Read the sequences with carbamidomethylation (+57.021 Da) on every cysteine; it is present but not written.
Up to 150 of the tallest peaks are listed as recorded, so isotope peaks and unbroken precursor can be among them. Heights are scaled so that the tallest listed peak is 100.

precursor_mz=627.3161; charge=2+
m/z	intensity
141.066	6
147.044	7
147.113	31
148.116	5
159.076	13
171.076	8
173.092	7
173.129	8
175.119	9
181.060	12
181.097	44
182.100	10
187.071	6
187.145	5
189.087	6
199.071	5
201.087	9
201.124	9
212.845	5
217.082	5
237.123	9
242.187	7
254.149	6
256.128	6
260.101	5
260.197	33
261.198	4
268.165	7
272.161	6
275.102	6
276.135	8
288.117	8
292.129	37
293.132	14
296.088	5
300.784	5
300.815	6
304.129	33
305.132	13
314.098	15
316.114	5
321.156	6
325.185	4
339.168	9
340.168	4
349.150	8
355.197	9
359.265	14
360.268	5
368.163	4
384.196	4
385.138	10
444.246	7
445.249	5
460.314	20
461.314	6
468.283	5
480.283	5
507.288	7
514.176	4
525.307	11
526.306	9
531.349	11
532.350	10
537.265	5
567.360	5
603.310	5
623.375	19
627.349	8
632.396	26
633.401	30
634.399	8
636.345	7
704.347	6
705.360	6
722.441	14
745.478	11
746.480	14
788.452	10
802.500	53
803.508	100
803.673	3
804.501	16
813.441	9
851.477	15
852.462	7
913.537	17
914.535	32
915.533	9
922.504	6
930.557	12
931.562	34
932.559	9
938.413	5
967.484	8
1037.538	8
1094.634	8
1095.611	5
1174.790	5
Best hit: ESDAEVYSIIK
Confidence: confident, 99%
Molecular formula: C55H88N12O21; Backbone bonds with an ion: 7 of 10
Assigned peaks: y2 = 260.20 | y1 = 147.11 | y4 = 460.31 | y5 = 623.38 | b3-H2O = 314.10 | y7 = 851.48 | y6 = 722.44 | b4-H2O = 385.14 | y9 = 1037.54 | y2-H2O = 242.19 | y4+i = 461.31 | a2 = 189.09 | b2-H2O = 199.07 | b2 = 217.08 | y1+i = 148.12 | b5-H2O = 514.18 | y2+i = 261.20
Probably mixed in: GTYQGLTATVLK, charge 2, m/z 626.35; its peaks: b2 = 159.08 | y3 = 359.27 | y5 = 531.35 | y6 = 632.40 | y7 = 745.48 | y8 = 802.50 | y9 = 930.56

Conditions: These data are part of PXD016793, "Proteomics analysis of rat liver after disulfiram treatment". The material is from Rattus norvegicus. Digestion protease: trypsin. Run on Q Exactive, fragmented with HCD.